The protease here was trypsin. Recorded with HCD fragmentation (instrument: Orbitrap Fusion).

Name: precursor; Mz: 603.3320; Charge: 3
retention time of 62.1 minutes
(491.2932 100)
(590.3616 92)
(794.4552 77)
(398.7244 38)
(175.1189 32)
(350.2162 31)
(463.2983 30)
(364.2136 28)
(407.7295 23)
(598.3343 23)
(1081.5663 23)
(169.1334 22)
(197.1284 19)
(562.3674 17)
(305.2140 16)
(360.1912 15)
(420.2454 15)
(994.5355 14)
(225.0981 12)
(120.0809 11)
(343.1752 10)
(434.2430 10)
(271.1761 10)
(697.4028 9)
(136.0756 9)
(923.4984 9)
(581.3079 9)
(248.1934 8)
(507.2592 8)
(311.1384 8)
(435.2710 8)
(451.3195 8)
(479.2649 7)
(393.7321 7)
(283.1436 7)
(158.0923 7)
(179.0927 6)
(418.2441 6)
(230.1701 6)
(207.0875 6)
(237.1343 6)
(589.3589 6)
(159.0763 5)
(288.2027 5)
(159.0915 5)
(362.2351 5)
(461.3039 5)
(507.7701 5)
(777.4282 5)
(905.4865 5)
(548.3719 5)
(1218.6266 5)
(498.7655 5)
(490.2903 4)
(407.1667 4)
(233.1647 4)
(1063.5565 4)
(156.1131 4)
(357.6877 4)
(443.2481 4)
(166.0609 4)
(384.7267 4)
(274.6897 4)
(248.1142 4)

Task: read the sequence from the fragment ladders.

The precursor at m/z 603.3320 with charge 3+ has a neutral mass of 1806.974 Da.

y ions in order from the C-terminus, measured from water plus a proton (19.018):
y1 175.1189: +156.1011 = R
y2 288.2027: +113.0838 = L/I
y3 435.2710: +147.0683 = F
y4 598.3343: +163.0633 = Y
y5 697.4028: +99.0685 = V
y6 794.4552: +97.0524 = P
y7 923.4984: +129.0432 = E
y8 994.5355: +71.0371 = A
y9 1081.5663: +87.0308 = S
y10 1218.6266: +137.0603 = H
MH+ - last y ion: 589.35 = a gap that may be E + R, or V + W, after taking off the terminal +304.21 (this step gives no order)

The b series goes from the N-terminus, and its starting value is a proton (1.007):
b1 491.2932: +490.2859 = W with the terminal +304.21
b2 590.3616: +99.0684 = V

matched_peptide = [+304.2071]-WVHSAEPVYFLR; calculated_mass = 1806.974 Da. The mass differences alone cannot distinguish L from I.

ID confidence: very high
Fragment ions:
immonium F: 120.0809
immonium Y: 136.0756
y1-NH3: 158.0923
int SA: 159.0763
immonium W: 159.0915
int PV-CO: 169.1334
y1: 175.1189
int PV: 197.1284
int HS-H2O: 207.0875
int HS: 225.0981
int VH: 237.1343
y2-NH3: 271.1761
int YF-CO: 283.1436
y2: 288.2027
cleaved tag: 305.2140
int YF: 311.1384
int PVY: 360.1912
b3^2: 364.2136
b4-H2O^2: 398.7244
b4^2: 407.7295
y3-NH3: 418.2441
b5-H2O^2: 434.2430
y3: 435.2710
b5^2: 443.2481
a1: 463.2983
b1: 491.2932
b6-H2O^2: 498.7655
int PVYF: 507.2592
b6^2: 507.7701
a2: 562.3674
y4-NH3: 581.3079
b2: 590.3616
y4: 598.3343
y5: 697.4028
y6-NH3: 777.4282
y6: 794.4552
y7-H2O: 905.4865
y7: 923.4984
y8: 994.5355
y9-H2O: 1063.5565
y9: 1081.5663
y10: 1218.6266